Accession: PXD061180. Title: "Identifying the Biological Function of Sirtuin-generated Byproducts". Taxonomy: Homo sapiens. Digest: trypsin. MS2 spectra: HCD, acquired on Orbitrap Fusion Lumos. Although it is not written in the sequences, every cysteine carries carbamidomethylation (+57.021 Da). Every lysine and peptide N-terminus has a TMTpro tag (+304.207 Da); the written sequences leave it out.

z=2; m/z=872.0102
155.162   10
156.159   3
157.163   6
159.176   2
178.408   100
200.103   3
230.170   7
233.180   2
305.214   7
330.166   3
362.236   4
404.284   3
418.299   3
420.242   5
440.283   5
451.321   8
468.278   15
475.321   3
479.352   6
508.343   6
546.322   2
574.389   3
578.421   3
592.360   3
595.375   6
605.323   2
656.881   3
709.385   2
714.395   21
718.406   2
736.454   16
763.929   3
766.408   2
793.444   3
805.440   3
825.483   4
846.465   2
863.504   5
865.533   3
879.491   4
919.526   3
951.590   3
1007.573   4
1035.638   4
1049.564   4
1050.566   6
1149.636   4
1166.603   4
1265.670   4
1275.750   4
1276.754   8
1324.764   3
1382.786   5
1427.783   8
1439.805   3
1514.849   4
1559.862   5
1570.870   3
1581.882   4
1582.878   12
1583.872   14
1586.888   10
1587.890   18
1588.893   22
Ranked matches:
* DQGLSIMVSGK [90%]
Modifications: only the fixed ones
Chemical formula: C63[13C]14H133N15[15N]4O23S
Matched intensity: 10%
Measured neutral mass: 1742.006 Da
Order not fixed by the main ion series: Q2-G3
Interpreted peaks:
155.162   10 [none]
156.159   3 [none]
157.163   6 [none]
159.176   2 [none]
178.408   100 [none]
200.103   3 [none]
230.170   7 [none]
233.180   2 [none]
305.214   7 [tag ion]
330.166   3 [none]
362.236   4 [none]
404.284   3 [none]
418.299   3 [none]
420.242   5 [b1]
440.283   5 [none]
451.321   8 [y1]
468.278   15 [none]
475.321   3 [none]
479.352   6 [none]
508.343   6 [y2]
546.322   2 [none]
574.389   3 [none]
578.421   3 [none]
592.360   3 [none]
595.375   6 [y3]
605.323   2 [b3]
656.881   3 [none]
709.385   2 [none]
714.395   21 [none]
718.406   2 [b4]
736.454   16 [none]
763.929   3 [none]
766.408   2 [none]
793.444   3 [none]
805.440   3 [b5]
825.483   4 [y5]
846.465   2 [none]
863.504   5 [none]
865.533   3 [none]
879.491   4 [none]
919.526   3 [none]
951.590   3 [none]
1007.573   4 [none]
1035.638   4 [none]
1049.564   4 [b7]
1050.566   6 [none]
1149.636   4 [none]
1166.603   4 [none]
1265.670   4 [none]
1275.750   4 [none]
1276.754   8 [none]
1324.764   3 [none]
1382.786   5 [none]
1427.783   8 [none]
1439.805   3 [none]
1514.849   4 [none]
1559.862   5 [none]
1570.870   3 [none]
1581.882   4 [none]
1582.878   12 [none]
1583.872   14 [none]
1586.888   10 [none]
1587.890   18 [none]
1588.893   22 [none]